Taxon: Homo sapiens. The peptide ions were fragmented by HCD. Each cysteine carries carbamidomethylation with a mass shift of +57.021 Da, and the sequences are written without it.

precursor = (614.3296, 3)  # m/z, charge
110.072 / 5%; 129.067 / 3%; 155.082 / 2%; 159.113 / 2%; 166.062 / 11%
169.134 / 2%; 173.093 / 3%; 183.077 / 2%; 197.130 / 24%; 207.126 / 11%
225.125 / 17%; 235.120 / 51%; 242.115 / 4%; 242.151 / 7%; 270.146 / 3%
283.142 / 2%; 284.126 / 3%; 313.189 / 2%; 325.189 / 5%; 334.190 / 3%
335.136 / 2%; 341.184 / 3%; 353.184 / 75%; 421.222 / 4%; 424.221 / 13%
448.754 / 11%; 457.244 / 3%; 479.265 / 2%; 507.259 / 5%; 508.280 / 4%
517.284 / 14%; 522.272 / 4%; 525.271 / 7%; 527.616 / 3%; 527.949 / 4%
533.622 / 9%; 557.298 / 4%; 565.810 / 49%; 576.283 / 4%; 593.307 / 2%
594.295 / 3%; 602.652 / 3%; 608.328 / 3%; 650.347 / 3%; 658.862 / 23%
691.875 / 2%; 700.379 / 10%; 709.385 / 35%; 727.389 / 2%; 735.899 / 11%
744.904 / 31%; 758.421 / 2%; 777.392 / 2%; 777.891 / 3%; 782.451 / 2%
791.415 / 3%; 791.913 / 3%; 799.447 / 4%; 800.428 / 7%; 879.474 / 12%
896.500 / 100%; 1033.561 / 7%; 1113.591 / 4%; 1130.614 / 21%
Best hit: (-17.03)-QLQATSVPHPVSRPLNN (confidence 99%)
Formula: C80H129N25O25 | Mass error: +4.2 ppm | Explained intensity: 87% | Bonds covered: 10 of 16 | Taxon: Homo sapiens | Measured neutral mass: 1839.967 Da | Stretches of unproven order: Q1-L2, S6-V7, S12-R13, P14-N17
Peak assignments:
* 457.244 = y(4)
* 700.379 = y(6)
* 799.447 = y(7)
* 896.500 = y(8)
* 448.754 = y(8)^2
* 1033.561 = y(9)
* 517.284 = y(9)^2
* 1130.614 = y(10)
* 565.810 = y(10)^2
* 658.862 = y(12)^2
* 709.385 = y(13)^2
* 744.904 = y(14)^2
* 225.125 = b(2)
* 353.184 = b(3)
* 424.221 = b(4)
* 525.271 = b(5)
* 879.474 = y(8)-NH3
* 508.280 = y(9)-H2O^2
* 1113.591 = y(10)-NH3
* 557.298 = y(10)-NH3^2
* 650.347 = y(12)-NH3^2
* 735.899 = y(14)-H2O^2
* 800.428 = y(15)-NH3^2
* 507.259 = b(5)-H2O
* 594.295 = b(6)-H2O
* 197.130 = a(2)
* 325.189 = a(3)
* 608.328 = p-H2O^3
* 155.082 = AT-H2O internal
* 173.093 = AT internal
* 207.126 = PH-CO internal
* 235.120 = PH internal
* 242.151 = LQ internal
* 313.189 = LQA internal
* 334.190 = VPH internal
* 421.222 = SVPH internal
* 110.072 = immonium H